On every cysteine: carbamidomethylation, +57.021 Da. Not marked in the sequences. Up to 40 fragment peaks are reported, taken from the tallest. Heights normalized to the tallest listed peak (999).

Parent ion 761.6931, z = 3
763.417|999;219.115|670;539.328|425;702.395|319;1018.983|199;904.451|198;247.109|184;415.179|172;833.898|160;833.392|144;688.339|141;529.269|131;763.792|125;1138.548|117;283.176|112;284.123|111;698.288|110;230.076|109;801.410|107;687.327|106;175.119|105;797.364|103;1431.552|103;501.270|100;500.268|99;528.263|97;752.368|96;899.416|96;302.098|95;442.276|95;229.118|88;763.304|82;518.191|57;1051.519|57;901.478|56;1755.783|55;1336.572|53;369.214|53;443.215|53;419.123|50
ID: M[Oxidation]VPGKPMCVESFSDYPPLGR, probability 90%
Chemical formula: C100H155N25O30S3
Mass error: +1.8 ppm
Bond coverage: 8 of 19
Precursor neutral mass: 2282.057 Da
Order taken from the database: M1-V2, P3-E10, S13-D14, P17-G19
Matched peaks: 175.119 -> y1+; 219.115 -> a2+; 247.109 -> b2+; 283.176 -> internal PGK; 442.276 -> y4+; 539.328 -> y5+; 702.395 -> y6+; 904.451 -> y8+; 1018.983 -> y18++; 1051.519 -> y9+; 1138.548 -> y10+

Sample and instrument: The sample is from Homo sapiens. Conditions of this sample: strain: K562; treatment: none (nuclear proteome); extract: nuclear extract, FASP digest; method: label-free, UPS2 spike-in. Acquired with HCD fragmentation.